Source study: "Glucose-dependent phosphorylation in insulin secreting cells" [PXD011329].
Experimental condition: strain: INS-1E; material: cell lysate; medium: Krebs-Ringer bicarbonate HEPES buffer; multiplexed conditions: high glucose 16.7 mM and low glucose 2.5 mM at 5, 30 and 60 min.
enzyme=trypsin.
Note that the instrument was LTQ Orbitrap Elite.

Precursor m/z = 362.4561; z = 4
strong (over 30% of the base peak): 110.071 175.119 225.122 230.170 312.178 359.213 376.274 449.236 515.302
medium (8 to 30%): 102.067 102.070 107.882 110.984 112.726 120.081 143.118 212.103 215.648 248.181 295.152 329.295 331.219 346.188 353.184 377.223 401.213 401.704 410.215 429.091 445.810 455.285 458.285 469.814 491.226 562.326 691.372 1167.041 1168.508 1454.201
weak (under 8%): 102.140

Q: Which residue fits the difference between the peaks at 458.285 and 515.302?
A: A gap of 57.017 fits glycine (G), residue mass 57.021.

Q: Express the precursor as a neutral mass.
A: That works out to 1445.795 Da: (m/z − 1.00728) × 4.

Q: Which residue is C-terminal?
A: Arginine [R].

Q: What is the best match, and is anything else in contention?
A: (tmt)-EVGIQEIHHR - 99%

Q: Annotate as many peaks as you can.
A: 110.07 (imm(H)) | 175.12 (y1) | 225.12 (y3^2+) | 230.17 (cleaved tag) | 295.15 (y2-NH3) | 312.18 (y2) | 331.22 (a1) | 346.19 (y5^2+) | 359.21 (b1) | 401.21 (y6-H2O^2+) | 401.70 (y6-NH3^2+) | 410.22 (y6^2+) | 449.24 (y3) | 458.29 (b2) | 515.30 (b3) | 562.33 (y4) | 691.37 (y5)

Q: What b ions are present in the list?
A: b1, b2 and b3.

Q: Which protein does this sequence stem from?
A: Elongator complex protein 3 (Elp3, D4ACM1), residues 412 to 421.

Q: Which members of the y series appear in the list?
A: y1, y2, y3, y4, y5 and y6.